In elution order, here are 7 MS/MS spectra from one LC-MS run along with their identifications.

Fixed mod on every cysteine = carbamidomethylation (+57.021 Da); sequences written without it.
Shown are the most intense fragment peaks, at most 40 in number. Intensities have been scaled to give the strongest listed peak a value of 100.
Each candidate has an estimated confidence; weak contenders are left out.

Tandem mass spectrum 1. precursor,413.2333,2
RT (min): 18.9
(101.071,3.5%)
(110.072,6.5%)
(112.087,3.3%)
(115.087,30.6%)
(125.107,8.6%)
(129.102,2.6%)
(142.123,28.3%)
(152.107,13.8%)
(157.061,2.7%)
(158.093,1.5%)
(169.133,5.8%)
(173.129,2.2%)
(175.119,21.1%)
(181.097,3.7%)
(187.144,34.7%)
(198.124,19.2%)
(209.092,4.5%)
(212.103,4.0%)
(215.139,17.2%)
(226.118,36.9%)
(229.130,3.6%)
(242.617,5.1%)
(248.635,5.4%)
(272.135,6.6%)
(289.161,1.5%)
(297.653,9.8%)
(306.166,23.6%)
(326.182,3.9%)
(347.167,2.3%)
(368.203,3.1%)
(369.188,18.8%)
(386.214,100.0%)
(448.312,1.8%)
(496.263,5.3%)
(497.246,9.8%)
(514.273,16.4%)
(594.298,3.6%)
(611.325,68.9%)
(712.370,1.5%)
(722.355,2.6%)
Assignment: LTPQPNR (confidence 99%)
Error: +1.9 ppm
Backbone bonds with an ion: 6 of 6
Peak annotations:
(101.071,3.5%) "immonium Q"
(110.072,6.5%) "?"
(112.087,3.3%) "immonium R-NH3"
(115.087,30.6%) "?"
(125.107,8.6%) "?"
(129.102,2.6%) "?"
(142.123,28.3%) "?"
(152.107,13.8%) "?"
(157.061,2.7%) "?"
(158.093,1.5%) "y1-NH3+"
(169.133,5.8%) "?"
(173.129,2.2%) "?"
(175.119,21.1%) "y1+"
(181.097,3.7%) "?"
(187.144,34.7%) "a2+"
(198.124,19.2%) "int(PQ-CO)"
(209.092,4.5%) "?"
(212.103,4.0%) "int(PN)"
(215.139,17.2%) "b2+"
(226.118,36.9%) "int(PQ)"
(229.130,3.6%) "?"
(242.617,5.1%) "?"
(248.635,5.4%) "?"
(272.135,6.6%) "y2-NH3+"
(289.161,1.5%) "y2+"
(297.653,9.8%) "y5-NH3++"
(306.166,23.6%) "y5++"
(326.182,3.9%) "?"
(347.167,2.3%) "?"
(368.203,3.1%) "y3-H2O+"
(369.188,18.8%) "y3-NH3+"
(386.214,100.0%) "y3+"
(448.312,1.8%) "?"
(496.263,5.3%) "y4-H2O+"
(497.246,9.8%) "y4-NH3+"
(514.273,16.4%) "y4+"
(594.298,3.6%) "y5-NH3+"
(611.325,68.9%) "y5+"
(712.370,1.5%) "y6+"
(722.355,2.6%) "?"

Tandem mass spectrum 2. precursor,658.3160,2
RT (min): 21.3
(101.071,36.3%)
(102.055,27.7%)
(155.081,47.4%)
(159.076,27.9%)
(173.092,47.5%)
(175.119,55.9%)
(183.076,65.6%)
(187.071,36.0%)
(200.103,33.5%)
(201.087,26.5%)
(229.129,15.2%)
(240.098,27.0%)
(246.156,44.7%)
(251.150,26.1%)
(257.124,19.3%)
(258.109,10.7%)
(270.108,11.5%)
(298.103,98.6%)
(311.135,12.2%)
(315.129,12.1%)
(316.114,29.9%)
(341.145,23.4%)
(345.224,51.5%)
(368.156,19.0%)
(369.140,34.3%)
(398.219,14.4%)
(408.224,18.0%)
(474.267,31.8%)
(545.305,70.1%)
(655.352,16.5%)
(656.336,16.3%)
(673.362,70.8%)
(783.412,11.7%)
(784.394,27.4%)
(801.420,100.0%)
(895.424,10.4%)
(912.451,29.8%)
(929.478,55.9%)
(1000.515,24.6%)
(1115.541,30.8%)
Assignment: EADAQQQAEVAR (confidence 99%)
Error: +0.8 ppm
Backbone bonds with an ion: 10 of 11
Peak annotations:
(101.071,36.3%) "immonium Q"
(102.055,27.7%) "a1+"
(155.081,47.4%) "?"
(159.076,27.9%) "int(AD-CO)"
(173.092,47.5%) "a2+"
(175.119,55.9%) "y1+"
(183.076,65.6%) "b2-H2O+"
(187.071,36.0%) "int(AD)"
(200.103,33.5%) "int(AQ)"
(201.087,26.5%) "b2+"
(229.129,15.2%) "y2-NH3+"
(240.098,27.0%) "?"
(246.156,44.7%) "y2+"
(251.150,26.1%) "?"
(257.124,19.3%) "int(QQ)"
(258.109,10.7%) "int(ADA)"
(270.108,11.5%) "?"
(298.103,98.6%) "b3-H2O+"
(311.135,12.2%) "?"
(315.129,12.1%) "int(DAQ)"
(316.114,29.9%) "b3+"
(341.145,23.4%) "?"
(345.224,51.5%) "y3+"
(368.156,19.0%) "?"
(369.140,34.3%) "b4-H2O+"
(398.219,14.4%) "?"
(408.224,18.0%) "?"
(474.267,31.8%) "y4+"
(545.305,70.1%) "y5+"
(655.352,16.5%) "y6-H2O+"
(656.336,16.3%) "y6-NH3+"
(673.362,70.8%) "y6+"
(783.412,11.7%) "y7-H2O+"
(784.394,27.4%) "y7-NH3+"
(801.420,100.0%) "y7+"
(895.424,10.4%) "?"
(912.451,29.8%) "y8-NH3+"
(929.478,55.9%) "y8+"
(1000.515,24.6%) "y9+"
(1115.541,30.8%) "y10+"

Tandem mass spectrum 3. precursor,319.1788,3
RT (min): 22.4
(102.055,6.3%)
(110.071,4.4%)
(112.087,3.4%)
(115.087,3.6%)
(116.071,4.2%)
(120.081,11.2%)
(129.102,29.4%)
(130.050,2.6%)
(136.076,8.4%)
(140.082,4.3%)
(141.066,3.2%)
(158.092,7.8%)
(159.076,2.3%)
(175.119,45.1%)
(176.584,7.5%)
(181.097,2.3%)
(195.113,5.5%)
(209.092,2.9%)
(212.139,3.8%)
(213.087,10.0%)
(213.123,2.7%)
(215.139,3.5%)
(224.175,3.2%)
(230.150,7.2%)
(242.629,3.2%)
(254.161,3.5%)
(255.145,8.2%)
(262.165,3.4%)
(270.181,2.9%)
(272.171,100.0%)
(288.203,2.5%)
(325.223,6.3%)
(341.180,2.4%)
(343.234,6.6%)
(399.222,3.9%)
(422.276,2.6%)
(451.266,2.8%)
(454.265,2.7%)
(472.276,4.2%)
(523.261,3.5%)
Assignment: TKLEPDPR (confidence 98%)
Error: +1.2 ppm
Backbone bonds with an ion: 5 of 7
Peak annotations:
(102.055,6.3%) "immonium E"
(110.071,4.4%) "?"
(112.087,3.4%) "immonium R-NH3"
(115.087,3.6%) "?"
(116.071,4.2%) "?"
(120.081,11.2%) "?"
(129.102,29.4%) "?"
(130.050,2.6%) "?"
(136.076,8.4%) "?"
(140.082,4.3%) "?"
(141.066,3.2%) "?"
(158.092,7.8%) "y1-NH3+"
(159.076,2.3%) "?"
(175.119,45.1%) "y1+"
(176.584,7.5%) "?"
(181.097,2.3%) "?"
(195.113,5.5%) "?"
(209.092,2.9%) "?"
(212.139,3.8%) "b2-H2O+"
(213.087,10.0%) "int(PD)"
(213.123,2.7%) "b2-NH3+"
(215.139,3.5%) "?"
(224.175,3.2%) "?"
(230.150,7.2%) "b2+"
(242.629,3.2%) "y4++"
(254.161,3.5%) "y2-H2O+"
(255.145,8.2%) "y2-NH3+"
(262.165,3.4%) "?"
(270.181,2.9%) "?"
(272.171,100.0%) "y2+"
(288.203,2.5%) "?"
(325.223,6.3%) "b3-H2O+"
(341.180,2.4%) "?"
(343.234,6.6%) "b3+"
(399.222,3.9%) "?"
(422.276,2.6%) "?"
(451.266,2.8%) "?"
(454.265,2.7%) "b4-H2O+"
(472.276,4.2%) "b4+"
(523.261,3.5%) "?"

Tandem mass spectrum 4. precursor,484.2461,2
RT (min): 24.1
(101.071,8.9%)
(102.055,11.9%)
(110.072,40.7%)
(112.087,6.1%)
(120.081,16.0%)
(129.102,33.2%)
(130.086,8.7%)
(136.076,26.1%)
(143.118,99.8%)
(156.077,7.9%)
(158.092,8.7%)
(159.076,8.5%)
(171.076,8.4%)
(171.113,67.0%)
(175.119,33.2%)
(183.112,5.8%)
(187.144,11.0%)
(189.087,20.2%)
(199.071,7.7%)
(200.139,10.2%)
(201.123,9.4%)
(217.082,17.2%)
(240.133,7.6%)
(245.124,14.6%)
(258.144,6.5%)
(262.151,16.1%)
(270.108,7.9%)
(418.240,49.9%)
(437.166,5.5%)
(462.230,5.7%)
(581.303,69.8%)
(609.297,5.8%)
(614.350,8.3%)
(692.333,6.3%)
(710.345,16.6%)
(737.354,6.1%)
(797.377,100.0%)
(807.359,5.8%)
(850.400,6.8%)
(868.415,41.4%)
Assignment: VASEYGVSR (confidence 99%)
Error: +0.6 ppm
Backbone bonds with an ion: 7 of 8
Peak annotations:
(101.071,8.9%) "?"
(102.055,11.9%) "immonium E"
(110.072,40.7%) "?"
(112.087,6.1%) "immonium R-NH3"
(120.081,16.0%) "?"
(129.102,33.2%) "?"
(130.086,8.7%) "?"
(136.076,26.1%) "immonium Y"
(143.118,99.8%) "a2+"
(156.077,7.9%) "?"
(158.092,8.7%) "y1-NH3+"
(159.076,8.5%) "int(AS)"
(171.076,8.4%) "?"
(171.113,67.0%) "b2+"
(175.119,33.2%) "y1+"
(183.112,5.8%) "?"
(187.144,11.0%) "?"
(189.087,20.2%) "int(SE-CO)"
(199.071,7.7%) "int(SE-H2O)"
(200.139,10.2%) "?"
(201.123,9.4%) "?"
(217.082,17.2%) "int(SE)"
(240.133,7.6%) "b3-H2O+"
(245.124,14.6%) "y2-NH3+"
(258.144,6.5%) "b3+"
(262.151,16.1%) "y2+"
(270.108,7.9%) "?"
(418.240,49.9%) "y4+"
(437.166,5.5%) "int(SEYG)"
(462.230,5.7%) "?"
(581.303,69.8%) "y5+"
(609.297,5.8%) "?"
(614.350,8.3%) "?"
(692.333,6.3%) "y6-H2O+"
(710.345,16.6%) "y6+"
(737.354,6.1%) "?"
(797.377,100.0%) "y7+"
(807.359,5.8%) "?"
(850.400,6.8%) "y8-H2O+"
(868.415,41.4%) "y8+"

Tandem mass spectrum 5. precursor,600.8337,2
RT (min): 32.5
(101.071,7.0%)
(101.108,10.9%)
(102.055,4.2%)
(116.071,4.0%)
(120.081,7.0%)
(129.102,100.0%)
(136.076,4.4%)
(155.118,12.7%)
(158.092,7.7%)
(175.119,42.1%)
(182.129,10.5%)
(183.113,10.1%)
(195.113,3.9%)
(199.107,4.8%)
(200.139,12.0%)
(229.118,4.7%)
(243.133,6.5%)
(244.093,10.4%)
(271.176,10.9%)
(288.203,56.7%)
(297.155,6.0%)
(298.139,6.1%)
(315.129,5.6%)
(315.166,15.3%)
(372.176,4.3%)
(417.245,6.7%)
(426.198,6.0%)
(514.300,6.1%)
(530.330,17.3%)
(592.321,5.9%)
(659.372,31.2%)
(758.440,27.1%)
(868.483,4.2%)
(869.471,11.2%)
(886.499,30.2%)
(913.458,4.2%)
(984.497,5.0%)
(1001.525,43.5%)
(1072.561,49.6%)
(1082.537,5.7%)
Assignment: KADQVELEIR (confidence 99%)
Error: +1.5 ppm
Backbone bonds with an ion: 9 of 9
Peak annotations:
(101.071,7.0%) "immonium Q"
(101.108,10.9%) "a1+"
(102.055,4.2%) "immonium E"
(116.071,4.0%) "?"
(120.081,7.0%) "?"
(129.102,100.0%) "?"
(136.076,4.4%) "?"
(155.118,12.7%) "?"
(158.092,7.7%) "y1-NH3+"
(175.119,42.1%) "y1+"
(182.129,10.5%) "b2-H2O+"
(183.113,10.1%) "b2-NH3+"
(195.113,3.9%) "?"
(199.107,4.8%) "?"
(200.139,12.0%) "b2+"
(229.118,4.7%) "int(VE)"
(243.133,6.5%) "int(EL)"
(244.093,10.4%) "int(DQ)"
(271.176,10.9%) "y2-NH3+"
(288.203,56.7%) "y2+"
(297.155,6.0%) "b3-H2O+"
(298.139,6.1%) "b3-NH3+"
(315.129,5.6%) "int(ADQ)"
(315.166,15.3%) "b3+"
(372.176,4.3%) "int(ELE)"
(417.245,6.7%) "y3+"
(426.198,6.0%) "b4-NH3+"
(514.300,6.1%) "?"
(530.330,17.3%) "y4+"
(592.321,5.9%) "parent-NH3++"
(659.372,31.2%) "y5+"
(758.440,27.1%) "y6+"
(868.483,4.2%) "y7-H2O+"
(869.471,11.2%) "y7-NH3+"
(886.499,30.2%) "y7+"
(913.458,4.2%) "b8+"
(984.497,5.0%) "y8-NH3+"
(1001.525,43.5%) "y8+"
(1072.561,49.6%) "y9+"
(1082.537,5.7%) "?"

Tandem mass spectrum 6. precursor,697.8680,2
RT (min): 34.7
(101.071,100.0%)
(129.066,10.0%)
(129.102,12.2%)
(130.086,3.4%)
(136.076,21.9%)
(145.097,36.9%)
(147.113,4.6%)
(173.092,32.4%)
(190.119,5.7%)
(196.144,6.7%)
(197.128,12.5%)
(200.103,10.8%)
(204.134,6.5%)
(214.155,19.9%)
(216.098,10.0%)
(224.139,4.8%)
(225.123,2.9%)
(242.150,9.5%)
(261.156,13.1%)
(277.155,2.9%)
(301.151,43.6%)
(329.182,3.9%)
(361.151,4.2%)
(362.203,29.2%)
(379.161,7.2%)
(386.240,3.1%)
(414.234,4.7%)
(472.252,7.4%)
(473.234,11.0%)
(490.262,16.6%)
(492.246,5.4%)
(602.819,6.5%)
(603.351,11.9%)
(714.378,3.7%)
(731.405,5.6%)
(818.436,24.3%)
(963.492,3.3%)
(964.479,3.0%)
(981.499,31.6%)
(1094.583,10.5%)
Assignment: TAQIYSQIQTGGK (confidence 99%)
Error: +0.9 ppm
Backbone bonds with an ion: 11 of 12
Peak annotations:
(101.071,100.0%) "immonium Q"
(129.066,10.0%) "?"
(129.102,12.2%) "y1-H2O+"
(130.086,3.4%) "y1-NH3+"
(136.076,21.9%) "immonium Y"
(145.097,36.9%) "a2+"
(147.113,4.6%) "y1+"
(173.092,32.4%) "b2+"
(190.119,5.7%) "?"
(196.144,6.7%) "?"
(197.128,12.5%) "?"
(200.103,10.8%) "int(AQ)"
(204.134,6.5%) "y2+"
(214.155,19.9%) "int(QI-CO)"
(216.098,10.0%) "int(SQ)"
(224.139,4.8%) "?"
(225.123,2.9%) "?"
(242.150,9.5%) "int(QI)"
(261.156,13.1%) "y3+"
(277.155,2.9%) "int(IY)"
(301.151,43.6%) "b3+"
(329.182,3.9%) "int(SQI)"
(361.151,4.2%) "int(YSQ-H2O)"
(362.203,29.2%) "y4+"
(379.161,7.2%) "int(YSQ)"
(386.240,3.1%) "a4+"
(414.234,4.7%) "b4+"
(472.252,7.4%) "y5-H2O+"
(473.234,11.0%) "y5-NH3+"
(490.262,16.6%) "y5+"
(492.246,5.4%) "int(QIYS)"
(602.819,6.5%) "y11-H2O++"
(603.351,11.9%) "y6+"
(714.378,3.7%) "y7-NH3+"
(731.405,5.6%) "y7+"
(818.436,24.3%) "y8+"
(963.492,3.3%) "y9-H2O+"
(964.479,3.0%) "y9-NH3+"
(981.499,31.6%) "y9+"
(1094.583,10.5%) "y10+"

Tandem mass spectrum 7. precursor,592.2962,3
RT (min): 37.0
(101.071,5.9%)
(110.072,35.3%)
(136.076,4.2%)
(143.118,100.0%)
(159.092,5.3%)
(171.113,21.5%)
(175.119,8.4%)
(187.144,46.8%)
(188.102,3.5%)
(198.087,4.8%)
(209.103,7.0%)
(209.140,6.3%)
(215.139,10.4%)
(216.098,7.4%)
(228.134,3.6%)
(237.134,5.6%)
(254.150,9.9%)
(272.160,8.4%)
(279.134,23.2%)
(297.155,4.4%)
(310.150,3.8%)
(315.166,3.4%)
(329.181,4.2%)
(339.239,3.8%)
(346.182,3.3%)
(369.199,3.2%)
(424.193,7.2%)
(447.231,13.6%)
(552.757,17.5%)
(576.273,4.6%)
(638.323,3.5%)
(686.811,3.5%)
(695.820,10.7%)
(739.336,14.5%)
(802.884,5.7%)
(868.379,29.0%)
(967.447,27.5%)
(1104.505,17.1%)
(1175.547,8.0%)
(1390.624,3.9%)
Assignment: GITINTAHVEYETGNR (confidence 99%)
Error: +1.2 ppm
Backbone bonds with an ion: 12 of 15
Peak annotations:
(101.071,5.9%) "?"
(110.072,35.3%) "immonium H"
(136.076,4.2%) "immonium Y"
(143.118,100.0%) "a2+"
(159.092,5.3%) "?"
(171.113,21.5%) "b2+"
(175.119,8.4%) "y1+"
(187.144,46.8%) "int(IT-CO)"
(188.102,3.5%) "int(NT-CO)"
(198.087,4.8%) "int(NT-H2O)"
(209.103,7.0%) "int(AH)"
(209.140,6.3%) "int(HV-CO)"
(215.139,10.4%) "int(IT)"
(216.098,7.4%) "int(NT)"
(228.134,3.6%) "int(IN)"
(237.134,5.6%) "int(HV)"
(254.150,9.9%) "b3-H2O+"
(272.160,8.4%) "b3+"
(279.134,23.2%) "?"
(297.155,4.4%) "?"
(310.150,3.8%) "int(TAH)"
(315.166,3.4%) "?"
(329.181,4.2%) "int(TIN)"
(339.239,3.8%) "?"
(346.182,3.3%) "y3+"
(369.199,3.2%) "?"
(424.193,7.2%) "int(NTAH)"
(447.231,13.6%) "y4+"
(552.757,17.5%) "y9++"
(576.273,4.6%) "y5+"
(638.323,3.5%) "?"
(686.811,3.5%) "y12-H2O++"
(695.820,10.7%) "y12++"
(739.336,14.5%) "y6+"
(802.884,5.7%) "y14++"
(868.379,29.0%) "y7+"
(967.447,27.5%) "y8+"
(1104.505,17.1%) "y9+"
(1175.547,8.0%) "y10+"
(1390.624,3.9%) "y12+"

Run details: Organism(s): Synechococcus elongatus PCC 7942 = FACHB-805. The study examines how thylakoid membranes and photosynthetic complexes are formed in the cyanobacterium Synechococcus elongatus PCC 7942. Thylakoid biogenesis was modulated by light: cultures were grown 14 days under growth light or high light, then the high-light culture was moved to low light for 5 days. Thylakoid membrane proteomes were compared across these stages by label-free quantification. Isolated thylakoid membranes digested in-solution with trypsin (Rapigest, ammonium bicarbonate), C18 StageTip desalting; nanoLC-MS/MS on a Q Exactive in data-dependent top-10 mode; label-free quantification in Progenesis QI. The sample: strain: PCC 7942; material: isolated thylakoid membranes; genotype: wild type; medium: BG11; treatment: growth light (40 µmol photons m-2 s-1); time: 14 days. The sample was digested using trypsin. Spectra from Q Exactive.